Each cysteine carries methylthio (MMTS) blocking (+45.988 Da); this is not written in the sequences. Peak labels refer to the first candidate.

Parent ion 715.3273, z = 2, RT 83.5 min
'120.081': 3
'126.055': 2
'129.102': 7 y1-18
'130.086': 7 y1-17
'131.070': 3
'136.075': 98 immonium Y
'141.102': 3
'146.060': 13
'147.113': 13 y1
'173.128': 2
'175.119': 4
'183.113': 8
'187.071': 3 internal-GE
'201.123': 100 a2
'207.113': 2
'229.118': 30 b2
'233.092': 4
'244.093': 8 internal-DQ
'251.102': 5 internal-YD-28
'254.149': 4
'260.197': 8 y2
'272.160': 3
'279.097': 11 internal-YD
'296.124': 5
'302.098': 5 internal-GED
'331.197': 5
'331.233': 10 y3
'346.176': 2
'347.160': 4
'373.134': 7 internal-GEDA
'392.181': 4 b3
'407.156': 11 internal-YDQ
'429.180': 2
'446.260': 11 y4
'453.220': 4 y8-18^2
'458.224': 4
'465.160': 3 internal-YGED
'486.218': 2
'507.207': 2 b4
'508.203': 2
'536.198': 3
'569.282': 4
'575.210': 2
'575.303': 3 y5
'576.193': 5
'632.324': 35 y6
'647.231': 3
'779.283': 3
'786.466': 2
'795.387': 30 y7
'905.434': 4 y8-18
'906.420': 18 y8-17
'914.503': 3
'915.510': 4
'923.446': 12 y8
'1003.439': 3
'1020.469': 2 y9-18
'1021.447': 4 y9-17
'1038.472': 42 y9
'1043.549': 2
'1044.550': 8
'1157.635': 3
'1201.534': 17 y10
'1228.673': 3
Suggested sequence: DLYDQYGEDALK, 0.99
Modifications: none | Formula: C63H92N14O24 | Calculated monoisotopic mass: 1428.6409 Da | Precursor mass error: -0.6 ppm | Explained intensity: 80% | Bond coverage: 10 of 11 | Neutral mass: 1428.640 Da | Stretches of unproven order: D1-L2

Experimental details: The sample analysed here came from Marchantia polymorpha. The protease used was trypsin. Spectra from Orbitrap Exploris 480, fragmentation method HCD.